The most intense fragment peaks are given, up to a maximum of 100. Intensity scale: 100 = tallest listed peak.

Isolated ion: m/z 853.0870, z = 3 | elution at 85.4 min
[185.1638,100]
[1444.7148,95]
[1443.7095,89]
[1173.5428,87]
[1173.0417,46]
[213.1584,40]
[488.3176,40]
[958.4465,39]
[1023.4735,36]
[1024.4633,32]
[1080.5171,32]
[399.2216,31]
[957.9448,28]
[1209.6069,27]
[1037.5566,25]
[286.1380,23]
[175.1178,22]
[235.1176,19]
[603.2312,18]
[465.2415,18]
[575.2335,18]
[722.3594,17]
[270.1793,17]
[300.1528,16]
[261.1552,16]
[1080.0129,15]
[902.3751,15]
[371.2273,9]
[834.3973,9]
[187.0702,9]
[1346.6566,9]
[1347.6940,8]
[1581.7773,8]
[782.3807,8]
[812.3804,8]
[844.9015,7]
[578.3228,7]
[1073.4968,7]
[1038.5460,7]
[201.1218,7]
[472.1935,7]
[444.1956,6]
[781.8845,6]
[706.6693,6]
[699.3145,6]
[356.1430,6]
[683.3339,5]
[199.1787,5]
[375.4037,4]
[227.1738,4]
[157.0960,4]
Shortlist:
1. IVGEIMGNYHPHGDSAIYDTLVR 0.99
Mods: none
Monoisotopic mass: 2556.2431 Da
Precursor error: -1.5 ppm
Explained intensity: 80%
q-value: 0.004
Observed mass: 2556.239 Da
Residues the ladder does not order: I1-V2, G7-H10, G13-D14, S15-D19, T20-V22
Peak annotations: [(175.1178, "y1"), (488.3176, "y4"), (1037.5566, "y9"), (1209.6069, "y11"), (1346.6566, "y12"), (1443.7095, "y13"), (722.3594, "y13(2+)"), (957.9448, "y17(2+)"), (1023.4735, "y18(2+)"), (1080.0129, "y19(2+)"), (1173.0417, "y21(2+)"), (213.1584, "b2"), (270.1793, "b3"), (399.2216, "b4"), (781.8845, "y14-18(2+)"), (782.3807, "y14-17(2+)"), (185.1638, "a2"), (371.2273, "a4"), (157.0960, "VG internal"), (187.0702, "GE internal"), (235.1176, "HP internal"), (286.1380, "VGE internal"), (300.1528, "GEI internal"), (472.1935, "GNYH internal"), (958.4465, "y17(2+) 13C"), (1080.5171, "y19(2+) 13C"), (1173.5428, "y21(2+) 13C"), (1444.7148, "y13 13C")]

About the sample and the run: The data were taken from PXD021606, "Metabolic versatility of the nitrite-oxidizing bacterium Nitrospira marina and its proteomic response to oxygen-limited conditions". Taxon: Nitrospira marina Nb-295. Recorded for this sample: strain: Nb-295; material: cells. The digesting enzyme was trypsin. Measurements were performed with Q Exactive as the instrument.